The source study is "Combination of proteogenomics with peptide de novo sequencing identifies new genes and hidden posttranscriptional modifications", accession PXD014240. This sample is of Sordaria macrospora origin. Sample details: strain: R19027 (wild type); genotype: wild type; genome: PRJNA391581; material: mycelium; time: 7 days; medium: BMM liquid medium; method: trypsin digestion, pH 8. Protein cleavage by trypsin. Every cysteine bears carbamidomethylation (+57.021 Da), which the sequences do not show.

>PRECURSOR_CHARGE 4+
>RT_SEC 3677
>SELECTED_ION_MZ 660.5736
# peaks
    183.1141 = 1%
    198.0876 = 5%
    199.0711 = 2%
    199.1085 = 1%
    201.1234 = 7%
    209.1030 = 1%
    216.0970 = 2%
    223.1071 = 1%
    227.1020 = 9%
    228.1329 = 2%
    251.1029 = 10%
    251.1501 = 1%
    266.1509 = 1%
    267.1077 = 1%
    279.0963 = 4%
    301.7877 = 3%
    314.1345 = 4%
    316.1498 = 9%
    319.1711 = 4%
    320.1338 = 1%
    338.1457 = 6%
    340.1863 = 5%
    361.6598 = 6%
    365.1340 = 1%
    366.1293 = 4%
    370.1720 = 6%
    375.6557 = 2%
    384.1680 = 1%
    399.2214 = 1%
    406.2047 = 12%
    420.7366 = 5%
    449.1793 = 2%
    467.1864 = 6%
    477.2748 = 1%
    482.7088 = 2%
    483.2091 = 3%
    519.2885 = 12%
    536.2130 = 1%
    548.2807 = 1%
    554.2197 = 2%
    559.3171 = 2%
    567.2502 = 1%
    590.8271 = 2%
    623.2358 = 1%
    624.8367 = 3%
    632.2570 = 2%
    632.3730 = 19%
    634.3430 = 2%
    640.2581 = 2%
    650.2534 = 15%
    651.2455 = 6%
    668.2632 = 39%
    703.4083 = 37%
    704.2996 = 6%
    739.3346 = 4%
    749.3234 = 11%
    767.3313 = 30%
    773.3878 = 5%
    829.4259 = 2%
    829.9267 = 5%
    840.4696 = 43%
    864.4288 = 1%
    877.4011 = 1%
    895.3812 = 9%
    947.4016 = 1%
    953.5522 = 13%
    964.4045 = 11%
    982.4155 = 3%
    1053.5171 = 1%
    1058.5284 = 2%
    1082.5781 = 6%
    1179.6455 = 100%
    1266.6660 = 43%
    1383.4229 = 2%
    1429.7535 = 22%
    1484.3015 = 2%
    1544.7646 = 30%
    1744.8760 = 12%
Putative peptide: EAHESNVQSLDYSPELHALLSGSR
Match probability: 99%
Mods: none
Calculated monoisotopic mass: 2638.2623 Da
Share of listed intensity explained: 90%
Cleavages seen: 19 of 23
Protein match: U3 small nucleolar RNA-associated protein 13 C-terminal domain-containing protein (SMACR_03096, A0A8S8ZEH7)
Location: 232-255
Taxon: Sordaria macrospora
Order not fixed by the main ion series: E1-H3, G22-R24
Labelled peaks: 183.1141 internal SL-H2O, 198.0876 internal QS-H2O, 199.1085 internal PE-CO, 201.1234 internal SL, 209.1030 internal AH, 216.0970 internal QS, 223.1071 internal YS-CO, 227.1020 internal PE, 228.1329 internal VQ, 251.1029 internal YS, 251.1501 internal LH, 267.1077 internal HE, 279.0963 internal DY, 314.1345 internal SPE, 316.1498 internal SLD, 319.1711 y3, 320.1338 b3-H2O, 338.1457 b3, 340.1863 internal PEL, 366.1293 internal DYS, 375.6557 b7-NH3++, 384.1680 b7++, 406.2047 y4, 420.7366 y8++, 449.1793 b4-H2O, 467.1864 b4, 477.2748 y9++, 482.7088 b9-H2O++, 519.2885 y5, 536.2130 b5-H2O, 548.2807 internal PELHA, 554.2197 b5, 624.8367 y12-H2O++, 632.3730 y6, 650.2534 b6-H2O, 651.2455 b6-NH3, 668.2632 b6, 703.4083 y7, 739.3346 a7, 749.3234 b7-H2O, 767.3313 b7, 829.4259 y15++, 840.4696 y8, 864.4288 y16-NH3++, 895.3812 b8, 953.5522 y9, 964.4045 b9-H2O, 982.4155 b9, 1082.5781 y10, 1179.6455 y11, 1266.6660 y12, 1429.7535 y13, 1544.7646 y14, 1744.8760 y16